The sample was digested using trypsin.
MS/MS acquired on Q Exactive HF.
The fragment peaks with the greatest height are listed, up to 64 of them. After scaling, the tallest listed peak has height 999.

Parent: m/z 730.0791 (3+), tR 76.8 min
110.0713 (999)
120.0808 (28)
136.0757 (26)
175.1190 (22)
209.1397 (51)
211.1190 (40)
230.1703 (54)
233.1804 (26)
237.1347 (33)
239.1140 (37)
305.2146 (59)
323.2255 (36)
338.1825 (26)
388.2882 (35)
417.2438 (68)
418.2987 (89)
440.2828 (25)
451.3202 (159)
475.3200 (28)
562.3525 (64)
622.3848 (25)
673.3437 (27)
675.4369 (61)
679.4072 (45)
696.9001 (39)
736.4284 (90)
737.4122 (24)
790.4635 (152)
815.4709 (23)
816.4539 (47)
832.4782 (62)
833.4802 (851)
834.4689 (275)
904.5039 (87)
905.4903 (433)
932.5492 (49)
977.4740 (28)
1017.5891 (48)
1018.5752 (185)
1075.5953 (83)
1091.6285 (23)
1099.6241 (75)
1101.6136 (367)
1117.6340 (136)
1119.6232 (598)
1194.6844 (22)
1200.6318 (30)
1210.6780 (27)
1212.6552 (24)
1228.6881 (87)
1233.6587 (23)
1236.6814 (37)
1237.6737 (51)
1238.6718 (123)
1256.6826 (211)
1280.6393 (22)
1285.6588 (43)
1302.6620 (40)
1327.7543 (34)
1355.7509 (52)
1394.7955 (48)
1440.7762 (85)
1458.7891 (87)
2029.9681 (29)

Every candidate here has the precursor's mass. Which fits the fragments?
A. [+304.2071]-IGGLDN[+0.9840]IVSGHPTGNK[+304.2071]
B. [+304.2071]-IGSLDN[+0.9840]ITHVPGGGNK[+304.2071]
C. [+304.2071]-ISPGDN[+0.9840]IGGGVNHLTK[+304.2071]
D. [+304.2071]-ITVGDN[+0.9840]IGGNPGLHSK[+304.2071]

Chosen: B ([+304.2071]-IGSLDN[+0.9840]ITHVPGGGNK[+304.2071]).

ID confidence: 0.98
Ion assignments:
H immonium: 110.0713
internal HV-CO: 209.1397
internal TH-CO: 211.1190
internal HV: 237.1347
internal TH: 239.1140
cleaved tag: 305.2146
internal THV: 338.1825
y6²⁺: 417.2438
b1: 418.2987
y1: 451.3202
b2: 475.3200
b3: 562.3525
y3: 622.3848
b4: 675.4369
y4: 679.4072
y5: 736.4284
b5: 790.4635
y6-NH3: 816.4539
y6: 833.4802
b6: 905.4903
y7: 932.5492
b7: 1018.5752
a8: 1091.6285
b8-H2O: 1101.6136
b8: 1119.6232
a9: 1228.6881
b9-H2O: 1238.6718
b9: 1256.6826
a10: 1327.7543
b10: 1355.7509